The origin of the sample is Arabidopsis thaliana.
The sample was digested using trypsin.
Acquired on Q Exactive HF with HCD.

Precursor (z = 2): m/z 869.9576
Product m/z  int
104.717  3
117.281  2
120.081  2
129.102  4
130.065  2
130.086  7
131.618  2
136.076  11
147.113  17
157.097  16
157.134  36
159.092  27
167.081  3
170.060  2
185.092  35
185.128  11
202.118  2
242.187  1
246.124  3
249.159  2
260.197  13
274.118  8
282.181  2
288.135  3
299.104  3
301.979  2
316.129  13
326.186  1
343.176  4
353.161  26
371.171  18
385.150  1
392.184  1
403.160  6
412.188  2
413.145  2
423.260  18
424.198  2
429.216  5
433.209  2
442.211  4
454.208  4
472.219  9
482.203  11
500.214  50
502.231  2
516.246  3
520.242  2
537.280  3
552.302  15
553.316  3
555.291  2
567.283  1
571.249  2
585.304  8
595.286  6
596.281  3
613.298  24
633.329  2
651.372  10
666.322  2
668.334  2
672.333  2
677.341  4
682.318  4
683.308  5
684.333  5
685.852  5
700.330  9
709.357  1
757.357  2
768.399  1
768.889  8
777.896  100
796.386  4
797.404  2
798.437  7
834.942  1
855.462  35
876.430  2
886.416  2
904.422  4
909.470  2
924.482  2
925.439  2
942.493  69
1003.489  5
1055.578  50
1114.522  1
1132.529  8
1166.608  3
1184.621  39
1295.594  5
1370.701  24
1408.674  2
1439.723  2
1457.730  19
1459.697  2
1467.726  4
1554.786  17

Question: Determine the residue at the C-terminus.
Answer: That is lysine (K).

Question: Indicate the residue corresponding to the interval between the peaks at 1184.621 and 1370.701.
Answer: Observed difference: 186.080. Matching residue: tryptophan (W). Residue mass: 186.079.

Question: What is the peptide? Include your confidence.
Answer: AIPSWELSGFVEYIK (confident, 99%)

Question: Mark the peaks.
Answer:
120.081: imm F
129.102: y1-H2O
130.086: y1-NH3
136.076: imm Y
147.113: y1
157.097: internal PS-CO
157.134: a2
159.092: imm W
167.081: internal PS-H2O
185.092: internal PS
185.128: b2
242.187: y2-H2O
246.124: internal SW-CO
260.197: y2
274.118: internal SW
282.181: b3
288.135: internal WE-CO
316.129: internal WE
353.161: internal PSW-H2O
371.171: internal PSW
385.150: internal SWE-H2O
392.184: internal VEY
403.160: internal SWE
423.260: y3
429.216: internal WEL
433.209: internal GFVE
500.214: internal PSWE
516.246: internal SWEL
537.280: b5-H2O
552.302: y4
555.291: b5
613.298: internal PSWEL
651.372: y5
666.322: b6-H2O
677.341: y11-NH3²⁺
684.333: b6
685.852: y11²⁺
700.330: internal PSWELS
768.889: y13-H2O²⁺
777.896: y13²⁺
798.437: y6
855.462: y7
924.482: y8-H2O
942.493: y8
1055.578: y9
1166.608: y10-H2O
1184.621: y10
1370.701: y11
1439.723: y12-H2O
1457.730: y12
1554.786: y13

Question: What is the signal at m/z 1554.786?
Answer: The ion y13 gives the peak at m/z 1554.786; it corresponds to the last 13 residues (PSWELSGFVEYIK), charge 1+.

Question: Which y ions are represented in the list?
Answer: y1, y2, y3, y4, y5, y6, y7, y8, y9, y10, y11, y12 and y13.

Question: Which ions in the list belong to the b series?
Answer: b2, b3, b5 and b6.

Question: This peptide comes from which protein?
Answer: BIIDXI-like protein At5g11420 (At5g11420, Q9LYE7), residues 52 to 66 (shared; other genes: 1).